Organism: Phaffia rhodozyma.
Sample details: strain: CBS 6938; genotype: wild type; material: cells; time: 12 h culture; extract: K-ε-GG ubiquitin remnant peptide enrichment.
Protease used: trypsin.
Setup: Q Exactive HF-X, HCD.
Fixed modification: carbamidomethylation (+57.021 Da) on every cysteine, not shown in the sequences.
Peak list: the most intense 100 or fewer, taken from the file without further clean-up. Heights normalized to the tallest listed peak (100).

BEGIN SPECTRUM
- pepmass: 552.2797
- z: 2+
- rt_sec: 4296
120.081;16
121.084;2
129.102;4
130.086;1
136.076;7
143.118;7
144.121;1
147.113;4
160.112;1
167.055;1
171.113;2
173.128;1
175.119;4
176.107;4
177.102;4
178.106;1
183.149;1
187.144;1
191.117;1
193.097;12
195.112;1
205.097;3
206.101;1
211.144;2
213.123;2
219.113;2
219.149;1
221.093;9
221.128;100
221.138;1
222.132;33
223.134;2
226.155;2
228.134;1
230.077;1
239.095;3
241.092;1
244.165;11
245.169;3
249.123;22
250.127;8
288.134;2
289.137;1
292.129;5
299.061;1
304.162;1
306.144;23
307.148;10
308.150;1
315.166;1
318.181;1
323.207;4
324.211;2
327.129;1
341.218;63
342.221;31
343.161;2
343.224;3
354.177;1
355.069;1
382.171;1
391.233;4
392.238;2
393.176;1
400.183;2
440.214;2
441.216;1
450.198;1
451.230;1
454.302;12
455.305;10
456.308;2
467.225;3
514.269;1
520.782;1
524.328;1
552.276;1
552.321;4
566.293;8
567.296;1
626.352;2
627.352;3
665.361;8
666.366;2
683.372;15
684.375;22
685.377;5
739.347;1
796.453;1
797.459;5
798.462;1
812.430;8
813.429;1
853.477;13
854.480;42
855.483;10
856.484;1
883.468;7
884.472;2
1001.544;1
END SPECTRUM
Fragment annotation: {"175.119": "y1 +R", "304.162": "y2 +E", "467.225": "y3 +Y", "566.293": "y4 +V", "665.361": "y5 +V", "812.430": "y6 +F", "883.468": "y7 +A", "221.093": "b2 +GY", "292.129": "b3 +A", "450.198": "y3-17", "193.097": "a2", "552.276": "precursor(2+)", "120.081": "imm(F)", "136.076": "imm(Y)", "121.084": "imm(F) 13C", "567.296": "y4 13C", "666.366": "y5 13C", "813.429": "y6 13C", "884.472": "y7 13C"}
Matches: {"GYAFVVYER": "near certain, 99%"}
Mods: none | Monoisotopic mass: 1102.5447 Da | Precursor error: +0.1 ppm | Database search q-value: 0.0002 | Protein match: U1 small nuclear ribonucleoprotein (RRM superfamily) (A0A0F7ST11) | Location: 176-184 | Neutral mass: 1102.545 Da | Order not shown by the fragments: G1-Y2
Probably mixed in: TFGIGGDLPPK/2 at m/z 551.30, with y1 147.113, y2 244.165, b2 249.123, b3 306.144, y3 341.218, y4 454.302, y6 626.352, y7 683.372, y8 796.453, y9 853.477